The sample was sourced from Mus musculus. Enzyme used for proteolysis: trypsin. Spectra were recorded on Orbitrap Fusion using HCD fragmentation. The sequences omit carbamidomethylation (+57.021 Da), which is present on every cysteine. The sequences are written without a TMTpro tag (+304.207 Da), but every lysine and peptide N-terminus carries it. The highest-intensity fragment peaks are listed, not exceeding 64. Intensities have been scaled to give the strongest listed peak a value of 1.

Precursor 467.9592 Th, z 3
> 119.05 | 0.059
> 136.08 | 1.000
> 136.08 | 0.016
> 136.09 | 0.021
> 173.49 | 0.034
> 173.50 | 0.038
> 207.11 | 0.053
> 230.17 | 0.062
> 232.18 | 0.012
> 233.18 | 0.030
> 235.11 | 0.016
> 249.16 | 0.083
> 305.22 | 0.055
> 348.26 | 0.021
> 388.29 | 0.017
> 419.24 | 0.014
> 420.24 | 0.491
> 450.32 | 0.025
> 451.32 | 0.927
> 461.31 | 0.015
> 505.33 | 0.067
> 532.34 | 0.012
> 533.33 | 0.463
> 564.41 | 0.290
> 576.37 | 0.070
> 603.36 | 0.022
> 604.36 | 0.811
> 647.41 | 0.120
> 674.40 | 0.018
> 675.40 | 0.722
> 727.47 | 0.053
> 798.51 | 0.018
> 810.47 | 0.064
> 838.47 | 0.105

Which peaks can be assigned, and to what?
- 136.08: immonium Y
- 207.11: internal AY-CO
- 235.11: internal AY
- 305.22: tag ion
- 420.24: b1
- 451.32: y1
- 505.33: a2
- 533.33: b2
- 564.41: y2
- 576.37: a3
- 604.36: b3
- 647.41: a4
- 675.40: b4
- 727.47: y3
- 798.51: y4
- 810.47: a5
- 838.47: b5

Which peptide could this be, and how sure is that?
DIAAYIK
Conf.: 99%
Close rivals: n/a